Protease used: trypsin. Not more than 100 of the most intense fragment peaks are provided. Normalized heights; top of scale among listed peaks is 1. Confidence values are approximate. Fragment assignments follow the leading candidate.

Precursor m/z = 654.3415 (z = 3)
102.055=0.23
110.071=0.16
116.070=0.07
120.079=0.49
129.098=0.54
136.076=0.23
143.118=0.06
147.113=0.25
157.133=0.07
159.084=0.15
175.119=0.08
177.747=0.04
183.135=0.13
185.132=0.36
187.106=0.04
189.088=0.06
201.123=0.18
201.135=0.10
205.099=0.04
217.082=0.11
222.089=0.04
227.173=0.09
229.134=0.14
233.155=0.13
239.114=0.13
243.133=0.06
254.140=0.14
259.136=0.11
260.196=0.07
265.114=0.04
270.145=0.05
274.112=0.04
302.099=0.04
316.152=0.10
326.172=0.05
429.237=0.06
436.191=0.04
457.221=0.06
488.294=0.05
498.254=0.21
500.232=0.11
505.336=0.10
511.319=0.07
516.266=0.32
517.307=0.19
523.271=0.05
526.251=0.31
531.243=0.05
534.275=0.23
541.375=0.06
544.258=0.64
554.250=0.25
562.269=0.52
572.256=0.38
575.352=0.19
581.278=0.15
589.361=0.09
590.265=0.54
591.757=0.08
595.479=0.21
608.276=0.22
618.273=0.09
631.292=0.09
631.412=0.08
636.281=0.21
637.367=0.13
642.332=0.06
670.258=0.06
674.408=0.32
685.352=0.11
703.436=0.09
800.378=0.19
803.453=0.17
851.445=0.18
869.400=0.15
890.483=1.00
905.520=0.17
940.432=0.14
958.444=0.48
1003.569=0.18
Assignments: 147.11: y1, 260.20: y2, 674.41: y6, 803.45: y7, 890.48: y8, 1003.57: y9, 685.35: b7, 800.38: b8, 958.44: b10, 554.25: b6-H2O, 869.40: b9-H2O, 940.43: b10-H2O, 316.15: SID internal, 429.24: ISEV internal, 500.23: PSSID internal, 102.06: immonium E
Candidate: GDKPSSIDSAISEVSDLLK (confidence 99%)
PTMs: none
Chemical formula: C83H141N21O33
Monoisotopic mass: 1960.0001 Da
Intensity explained: 28%
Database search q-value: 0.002
Residues the ladder does not order: G1-I7, S9-A10, V14-L17